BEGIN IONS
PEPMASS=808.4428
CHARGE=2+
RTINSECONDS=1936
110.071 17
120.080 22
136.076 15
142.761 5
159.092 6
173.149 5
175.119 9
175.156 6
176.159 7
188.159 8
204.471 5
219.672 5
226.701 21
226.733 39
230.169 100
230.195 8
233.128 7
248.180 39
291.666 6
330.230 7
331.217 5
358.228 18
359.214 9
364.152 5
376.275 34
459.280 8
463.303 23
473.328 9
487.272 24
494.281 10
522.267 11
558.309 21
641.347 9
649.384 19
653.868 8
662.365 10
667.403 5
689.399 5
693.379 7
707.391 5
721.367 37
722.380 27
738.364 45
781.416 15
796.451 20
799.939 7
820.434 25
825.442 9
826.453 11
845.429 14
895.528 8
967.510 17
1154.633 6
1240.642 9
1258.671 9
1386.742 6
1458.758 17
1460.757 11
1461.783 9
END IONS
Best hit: [TMT6plex]-QEAYVFWSK[TMT6plex] - 0.99
Modifications: a TMT 6/10/11-plex tag on the N-terminus and a TMT 6/10/11-plex tag on K9
Matched intensity: 53%
Bond coverage: 8 of 8
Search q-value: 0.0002
Measured neutral mass: 1614.871 Da
Residues whose order the peaks leave open: none
Identified fragments:
* 376.275 = y1 +K[TMT6plex]
* 463.303 = y2 +S
* 649.384 = y3 +W
* 796.451 = y4 +F
* 895.528 = y5 +V
* 1258.671 = y8 +EAY
* 358.228 = b1 +[TMT6plex]-Q
* 487.272 = b2 +E
* 558.309 = b3 +A
* 721.367 = b4 +Y
* 820.434 = b5 +V
* 967.510 = b6 +F
* 1240.642 = b8 +WS
* 330.230 = a1
* 459.280 = a2
* 693.379 = a4
* 799.939 = parent-NH3 2+
* 364.152 = internal EAY
* 120.080 = imm(F)
* 136.076 = imm(Y)
* 159.092 = imm(W)
* 230.169 = whole tag
* 722.380 = b4 iso1

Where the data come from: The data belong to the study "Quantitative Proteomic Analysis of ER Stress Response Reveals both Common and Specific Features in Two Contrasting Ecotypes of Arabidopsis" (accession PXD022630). Sample organism: Arabidopsis thaliana. Recorded for this sample: material: whole seedlings. Proteins were digested with trypsin. Run on Q Exactive, fragmented with HCD.